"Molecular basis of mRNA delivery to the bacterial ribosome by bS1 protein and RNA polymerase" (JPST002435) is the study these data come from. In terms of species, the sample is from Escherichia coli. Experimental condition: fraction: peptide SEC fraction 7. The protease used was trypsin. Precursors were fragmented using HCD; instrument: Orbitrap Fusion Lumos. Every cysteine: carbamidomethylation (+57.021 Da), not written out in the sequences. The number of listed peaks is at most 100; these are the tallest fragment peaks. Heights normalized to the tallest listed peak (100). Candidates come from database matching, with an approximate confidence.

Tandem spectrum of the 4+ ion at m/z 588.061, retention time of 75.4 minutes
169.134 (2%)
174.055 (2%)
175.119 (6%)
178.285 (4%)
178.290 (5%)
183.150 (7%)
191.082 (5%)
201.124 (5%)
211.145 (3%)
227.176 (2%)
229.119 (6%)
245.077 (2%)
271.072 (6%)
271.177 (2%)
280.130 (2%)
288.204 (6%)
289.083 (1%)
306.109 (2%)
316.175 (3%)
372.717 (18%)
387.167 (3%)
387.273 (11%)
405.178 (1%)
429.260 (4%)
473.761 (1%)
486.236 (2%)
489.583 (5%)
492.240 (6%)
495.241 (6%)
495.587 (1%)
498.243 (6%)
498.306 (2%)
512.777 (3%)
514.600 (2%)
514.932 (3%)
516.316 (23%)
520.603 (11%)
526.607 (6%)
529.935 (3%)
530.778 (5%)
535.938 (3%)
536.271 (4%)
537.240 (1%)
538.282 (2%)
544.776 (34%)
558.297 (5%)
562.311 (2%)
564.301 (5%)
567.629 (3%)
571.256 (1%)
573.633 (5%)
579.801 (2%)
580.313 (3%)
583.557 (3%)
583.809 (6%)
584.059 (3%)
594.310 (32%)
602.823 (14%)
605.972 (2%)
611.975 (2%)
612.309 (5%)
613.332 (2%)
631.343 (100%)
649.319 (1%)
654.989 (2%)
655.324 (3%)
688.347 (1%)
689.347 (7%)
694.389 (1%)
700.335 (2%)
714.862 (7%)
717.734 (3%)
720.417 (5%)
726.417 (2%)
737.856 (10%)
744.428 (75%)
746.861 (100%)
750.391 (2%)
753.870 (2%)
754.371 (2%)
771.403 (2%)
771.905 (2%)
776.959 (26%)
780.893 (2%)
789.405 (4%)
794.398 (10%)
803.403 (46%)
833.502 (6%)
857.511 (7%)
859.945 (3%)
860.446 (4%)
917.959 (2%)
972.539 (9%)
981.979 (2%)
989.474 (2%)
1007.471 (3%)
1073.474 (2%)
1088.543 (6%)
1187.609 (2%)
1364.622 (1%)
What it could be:
1. KM(ox)VEREEAVVW(kyn)DILDEVIR	probable, 90%
Molecular formula: C102H169N27O34S; Intensity explained: 74%; Bonds covered: 11 of 18; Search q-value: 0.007; From protein: DNA-directed RNA polymerase subunit beta' (rpoC, P0A8T8); Protein positions: 399-417; Protein's organism: Escherichia coli; Precursor neutral mass: 2348.215 Da
Annotation:
- 631.343: y5
- 746.861: b12 2+
- 744.428: y6
- 803.403: b13 2+
- 544.776: b9 2+
- 594.310: b10 2+
- 516.316: y4
- 372.717: y6 2+
- 387.273: y3
- 794.398: b13-H2O 2+
- 737.856: b12-H2O 2+
- 972.539: y8
- 689.347: b11 2+
- 857.511: y7
- 495.241: b8 2+
- 288.204: y2
- 1088.543: b9
- 498.243: b12 3+
- 583.809: precursor-NH3 4+
- 175.119: y1
- 229.119: internal VE
- 573.633: b14 3+
- 201.124: internal VE-CO
- 612.309: b15 3+ isotope
- 860.446: b14 2+ isotope
- 536.271: b13 3+ isotope
- 429.260: y7 2+
- 535.938: b13 3+
- 584.059: precursor-NH3 4+ isotope
- 583.557: precursor-H2O 4+
- 655.324: b16 3+ isotope
- 859.945: b14 2+
- 316.175: y5 2+
- 611.975: b15 3+
- 613.332: y5-H2O
- 1187.609: b10
- 654.989: b16 3+
- 989.474: b8
- 981.979: b16 2+
- 306.109: internal W(kyn)D
- 245.077: internal DE
- 227.176: internal IL
- 498.306: y4-H2O
- 271.177: y2-NH3
- 726.417: y6-H2O
- 486.236: b4-H2O
- 405.178: internal VW(kyn)D